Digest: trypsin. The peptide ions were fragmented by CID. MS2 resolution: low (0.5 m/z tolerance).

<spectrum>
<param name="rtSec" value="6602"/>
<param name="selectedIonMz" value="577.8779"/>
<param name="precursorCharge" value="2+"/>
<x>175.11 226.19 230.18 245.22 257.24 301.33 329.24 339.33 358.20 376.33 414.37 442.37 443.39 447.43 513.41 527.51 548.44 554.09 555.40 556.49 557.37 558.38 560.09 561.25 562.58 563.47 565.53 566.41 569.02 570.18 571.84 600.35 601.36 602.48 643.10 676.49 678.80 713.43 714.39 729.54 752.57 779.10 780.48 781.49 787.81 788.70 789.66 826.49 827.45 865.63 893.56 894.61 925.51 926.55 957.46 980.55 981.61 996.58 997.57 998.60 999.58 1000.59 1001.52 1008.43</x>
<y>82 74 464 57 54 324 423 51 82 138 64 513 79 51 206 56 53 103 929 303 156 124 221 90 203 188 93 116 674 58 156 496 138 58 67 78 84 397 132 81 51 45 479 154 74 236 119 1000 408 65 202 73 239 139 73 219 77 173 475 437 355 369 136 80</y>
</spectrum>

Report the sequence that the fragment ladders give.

The precursor appears at m/z 577.8779 with charge 2+; its neutral mass is 1153.741 Da.

With water plus a proton (19.018) as the starting point, the y ladder from the C-terminus reads:
y1 175.11: +156.09 = R
y? 600.35: +425.24 = a gap that this step does not resolve
y? 713.43: +113.08 = L/I
y? 826.49: +113.06 = L/I
Gap from the last y ion to MH+: 328.26 = V with the terminal +229.16

b-ion ladder, read starting at the N-terminus, from a single proton (1.007):
b1 329.24: +328.23 = V with the terminal +229.16
b2 442.37: +113.13 = L/I
b3 555.40: +113.03 = L/I
b5 780.48: +225.08 = a mass that would fit P + Q
b6 893.56: +113.08 = L/I
b7 980.55: +86.99 = S
Spacing between the final b ion and MH+ minus water: 156.19 = R

Result: [TMT6plex]-VLL{225.08}LSR, incomplete where a mass is shown. I and L are not distinguished.

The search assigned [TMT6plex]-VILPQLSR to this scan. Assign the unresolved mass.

PQ weighs 225.111, for the gap of 225.08.
The peptide's calculated mass is 1153.739 Da.

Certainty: very strong
Peak identities: y1 = 175.11, y5 = 600.35, y6 = 713.43, y7 = 826.49, b1 = 329.24, b2 = 442.37, b3 = 555.40, b5 = 780.48, b6 = 893.56, b7 = 980.55, y2-NH3 = 245.22, y3-NH3 = 358.20, a1 = 301.33, a2 = 414.37, a3 = 527.51, a5 = 752.57, a6 = 865.63, prec-H2O++ = 569.02, b2 M+1 = 443.39, b3 M+1 = 556.49, y5 M+1 = 601.36, y6 M+1 = 714.39, b5 M+1 = 781.49, y7 M+1 = 827.45, b6 M+1 = 894.61, b7 M+1 = 981.61